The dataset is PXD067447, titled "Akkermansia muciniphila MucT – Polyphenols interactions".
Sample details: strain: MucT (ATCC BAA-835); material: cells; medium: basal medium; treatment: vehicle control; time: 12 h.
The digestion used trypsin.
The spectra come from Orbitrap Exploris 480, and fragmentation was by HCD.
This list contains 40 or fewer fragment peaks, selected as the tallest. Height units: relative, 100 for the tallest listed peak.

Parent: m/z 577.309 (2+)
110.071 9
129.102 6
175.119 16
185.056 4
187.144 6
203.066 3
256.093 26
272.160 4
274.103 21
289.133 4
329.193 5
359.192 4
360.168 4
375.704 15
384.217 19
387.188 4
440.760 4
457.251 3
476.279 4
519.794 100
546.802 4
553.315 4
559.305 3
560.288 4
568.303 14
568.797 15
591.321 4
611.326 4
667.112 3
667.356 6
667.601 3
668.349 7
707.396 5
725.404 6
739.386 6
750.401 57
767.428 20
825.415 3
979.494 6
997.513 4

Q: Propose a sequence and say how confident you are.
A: DSAIPGRQPGR
Match probability: 99%

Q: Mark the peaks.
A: 519.794 = y10++, 750.401 = y7-NH3, 256.093 = b3-H2O, 274.103 = b3, 767.428 = y7, 384.217 = y7++, 175.119 = y1, 568.797 = precursor-NH3++, 375.704 = y7-NH3++, 568.303 = precursor-H2O++, 979.494 = b10, 329.193 = y3, 387.188 = b4, 185.056 = b2-H2O, 272.160 = int SAI, 440.760 = y8++, 359.192 = a4, 476.279 = y9++, 457.251 = y4, 825.415 = b8, 203.066 = b2

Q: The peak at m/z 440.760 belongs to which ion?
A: Peak at m/z 440.760, assigned y8++: the last 8 residues (IPGRQPGR), charge 2+.

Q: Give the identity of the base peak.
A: m/z 519.794 is y10++: the last 10 residues (SAIPGRQPGR), charge 2+.

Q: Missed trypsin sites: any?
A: Uncut after R7; total 1.

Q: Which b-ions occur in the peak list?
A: b2, b3, b4, b8 and b10.